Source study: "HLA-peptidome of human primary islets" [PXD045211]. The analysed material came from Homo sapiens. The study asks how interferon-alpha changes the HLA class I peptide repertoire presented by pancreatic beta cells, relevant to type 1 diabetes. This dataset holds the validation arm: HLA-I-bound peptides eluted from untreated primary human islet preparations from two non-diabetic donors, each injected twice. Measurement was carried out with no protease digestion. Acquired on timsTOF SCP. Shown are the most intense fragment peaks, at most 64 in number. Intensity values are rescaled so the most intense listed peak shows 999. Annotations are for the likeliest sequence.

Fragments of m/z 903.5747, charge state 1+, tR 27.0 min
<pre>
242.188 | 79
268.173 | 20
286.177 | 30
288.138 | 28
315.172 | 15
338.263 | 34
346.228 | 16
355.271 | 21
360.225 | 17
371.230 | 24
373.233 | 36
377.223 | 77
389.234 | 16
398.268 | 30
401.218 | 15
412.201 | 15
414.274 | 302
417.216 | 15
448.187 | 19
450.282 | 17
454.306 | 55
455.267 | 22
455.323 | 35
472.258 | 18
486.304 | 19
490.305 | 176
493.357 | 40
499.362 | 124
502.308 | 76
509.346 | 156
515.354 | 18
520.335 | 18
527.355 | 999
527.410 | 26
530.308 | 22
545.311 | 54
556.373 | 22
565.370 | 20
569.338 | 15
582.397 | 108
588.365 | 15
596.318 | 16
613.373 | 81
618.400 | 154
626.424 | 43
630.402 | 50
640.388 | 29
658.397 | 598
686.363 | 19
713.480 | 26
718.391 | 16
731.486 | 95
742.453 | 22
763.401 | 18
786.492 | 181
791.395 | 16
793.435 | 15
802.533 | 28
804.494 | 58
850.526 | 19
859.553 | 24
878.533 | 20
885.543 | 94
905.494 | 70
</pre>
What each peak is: y3 +MKV 377.223, y4 +I 490.305, y5 +K 618.400, y6 +L 731.486, y7 +A 802.533, b3 +TAL 286.177, b4 +K 414.274, b5 +I 527.355, b6 +M 658.397, b7 +K 786.492, b5-H2O 509.346, b6-H2O 640.388, a5 499.362, a6 630.402, internal LK 242.188, internal LKI 355.271, internal KIM 373.233, internal LKIM 486.304
Proposed peptides:
1) TALKIMKV [0.99]
Mods: none; Elemental formula: C41H78N10O10S; Theoretical neutral mass: 902.5623 Da; Bond coverage: 7 of 7; Source protein: Max-like protein X (MLX, Q9UH92); Position in protein: 206-213; Taxon: Homo sapiens